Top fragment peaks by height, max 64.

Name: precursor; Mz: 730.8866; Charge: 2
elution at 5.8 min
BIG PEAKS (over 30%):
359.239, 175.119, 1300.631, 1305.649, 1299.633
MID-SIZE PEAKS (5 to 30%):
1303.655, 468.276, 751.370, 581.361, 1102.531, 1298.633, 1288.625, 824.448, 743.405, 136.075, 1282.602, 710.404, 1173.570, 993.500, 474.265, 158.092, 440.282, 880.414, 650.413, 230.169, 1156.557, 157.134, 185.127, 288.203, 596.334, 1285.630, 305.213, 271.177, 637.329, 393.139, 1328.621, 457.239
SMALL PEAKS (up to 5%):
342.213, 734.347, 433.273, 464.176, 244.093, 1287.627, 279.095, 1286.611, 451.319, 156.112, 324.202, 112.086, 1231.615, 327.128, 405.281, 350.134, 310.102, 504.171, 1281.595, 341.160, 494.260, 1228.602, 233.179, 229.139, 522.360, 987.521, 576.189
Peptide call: [+304.2071]-YLENYDAIR
Match confidence: 99%
Alternatives: none
Elemental formula: C60[13C]7H102N14[15N]2O20
Error: -3.1 ppm
Intensity explained: 59%
Bonds covered: 8 of 8
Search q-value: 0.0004
Protein match: Ubiquitin carboxyl-terminal hydrolase isozyme L3 (UCHL3, P15374)
Organism: Homo sapiens
Precursor neutral mass: 1459.759 Da
Ion assignments:
mz,ion
359.239,y3
175.119,y1
468.276,b1
751.370,y6
581.361,b2
1102.531,b6
824.448,b4
136.075,Y immonium
710.404,b3
1173.570,b7
993.500,y8
474.265,y4
158.092,y1-NH3
440.282,a1
880.414,y7
1156.557,b7-NH3
157.134,internal-AI-CO
185.127,internal-AI
288.203,y2
305.213,intact tag
271.177,y2-NH3
637.329,y5
393.139,internal-NYD
457.239,y4-NH3
342.213,y3-NH3
734.347,y6-NH3
464.176,internal-NYDA
244.093,internal-EN
279.095,internal-YD
112.086,R-NH3 immonium
350.134,internal-YDA
987.521,b5

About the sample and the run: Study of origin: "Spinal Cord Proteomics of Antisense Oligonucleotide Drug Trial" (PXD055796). The sample was obtained from Homo sapiens. Sample conditions: run type: fraction series; material: spinal cord tissue; extract: high-pH reversed-phase peptide fraction; fraction: 62. The proteins underwent trypsin digestion. The peptide ions were fragmented by HCD; the mass spectrometer was Orbitrap Astral.